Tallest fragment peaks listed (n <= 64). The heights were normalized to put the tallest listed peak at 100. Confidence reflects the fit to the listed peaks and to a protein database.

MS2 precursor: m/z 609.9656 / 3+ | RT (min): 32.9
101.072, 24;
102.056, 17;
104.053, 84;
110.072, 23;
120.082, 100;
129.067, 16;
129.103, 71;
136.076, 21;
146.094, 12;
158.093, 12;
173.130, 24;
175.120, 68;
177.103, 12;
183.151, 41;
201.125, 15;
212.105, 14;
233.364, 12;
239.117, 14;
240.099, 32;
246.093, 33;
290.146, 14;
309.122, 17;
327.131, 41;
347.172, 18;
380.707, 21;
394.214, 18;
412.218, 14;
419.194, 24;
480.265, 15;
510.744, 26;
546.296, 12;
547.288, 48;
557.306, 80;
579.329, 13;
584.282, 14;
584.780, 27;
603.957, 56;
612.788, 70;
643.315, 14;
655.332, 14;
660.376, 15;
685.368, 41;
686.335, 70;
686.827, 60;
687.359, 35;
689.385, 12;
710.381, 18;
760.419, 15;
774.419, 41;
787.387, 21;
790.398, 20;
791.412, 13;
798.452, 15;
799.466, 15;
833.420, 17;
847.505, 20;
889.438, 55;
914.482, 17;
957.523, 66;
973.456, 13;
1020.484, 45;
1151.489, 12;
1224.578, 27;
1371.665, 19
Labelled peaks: 175.120 = y1 +R, 290.146 = y2 +D, 419.194 = y3 +E, 547.288 = y4 +K, 660.376 = y5 +I, 774.419 = y6 +N, 889.438 = y7 +D, 1020.484 = y8 +M, 510.744 = y8^2, 584.282 = y9^2 +F, 1224.578 = y10 +G, 612.788 = y10^2, 1371.665 = y11 +F, 686.335 = y11^2, 158.093 = y1-NH3, 239.117 = b2-H2O, 240.099 = b2-NH3, 327.131 = b3-NH3, 643.315 = b6-H2O, 790.398 = b7-H2O, 1151.489 = b10-NH3, 101.072 = a1, 603.957 = parent-H2O^3, 173.130 = SL-CO internal, 201.125 = SL internal, 102.056 = immonium E, 104.053 = immonium M, 120.082 = immonium F
Candidates, best first:
1) QQSLFGFMDNIKEDR | firm
Chemical formula: C79H122N22O26S; Calculated monoisotopic mass: 1826.8621 Da; Mass error: +7.0 ppm; Share of listed intensity explained: 53%; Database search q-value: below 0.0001; Protein match: D21 class N6 adenine-specific DNA methyltransferase signature (DEACI_1510, A0A8S0XW80); Location: 527-541; Precursor neutral mass: 1826.875 Da

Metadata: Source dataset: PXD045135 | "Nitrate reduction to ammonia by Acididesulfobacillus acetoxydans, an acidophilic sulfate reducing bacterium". The sample was prepared from Acididesulfobacillus acetoxydans. Proteolysis was carried out with trypsin. Fragment spectra were generated by HCD and measured on Orbitrap Exploris 480.